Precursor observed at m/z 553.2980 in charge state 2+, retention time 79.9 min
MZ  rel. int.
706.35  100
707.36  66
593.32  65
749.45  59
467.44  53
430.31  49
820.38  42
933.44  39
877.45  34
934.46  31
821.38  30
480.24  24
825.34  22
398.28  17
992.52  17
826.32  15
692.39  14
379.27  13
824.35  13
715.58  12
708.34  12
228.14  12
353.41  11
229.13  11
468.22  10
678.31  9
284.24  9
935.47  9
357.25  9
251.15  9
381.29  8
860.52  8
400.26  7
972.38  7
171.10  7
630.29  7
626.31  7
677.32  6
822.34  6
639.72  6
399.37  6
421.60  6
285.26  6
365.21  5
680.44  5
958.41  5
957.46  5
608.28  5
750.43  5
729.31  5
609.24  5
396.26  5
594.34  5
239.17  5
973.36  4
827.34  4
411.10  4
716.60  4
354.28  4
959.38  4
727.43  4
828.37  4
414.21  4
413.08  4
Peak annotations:
  379.27 y_3
  480.24 y_4
  593.32 y_5
  692.39 y_6
  749.45 y_7
  877.45 y_8
  992.52 y_9
  229.13 b_2
  357.25 b_3
  414.21 b_4
  626.31 b_6
  727.43 b_7
  860.52 y_8-NH3
  396.26 b_4-H2O
  608.28 b_6-H2O
  594.34 y_5 M+1
  750.43 y_7 M+1
Plausible peptides:
* IDQGVLTTMK	0.99
Mods: none
Chemical formula: C47H84N12O16S
Calculated mass: 1104.5849 Da
Precursor mass error: -3.1 ppm
Intensity explained: 29%
Bond coverage: 7 of 9
Protein: HD-GYP domain-containing protein (Bd1762, Q6MM79)
Order not fixed by the main ion series: T8-K10

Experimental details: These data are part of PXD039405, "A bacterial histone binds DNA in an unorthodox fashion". Sample details: organism: Bdellovibrio bacteriovorus; material: cells; extract: sucrose gradient top fraction (soluble cytosolic proteins); method: LTQ Orbitrap Velos, CID, 120 min stepped gradient. Enzyme: trypsin. Tandem mass spectra were obtained by CID. Fragments were measured at unit resolution, so match them within 0.5 m/z.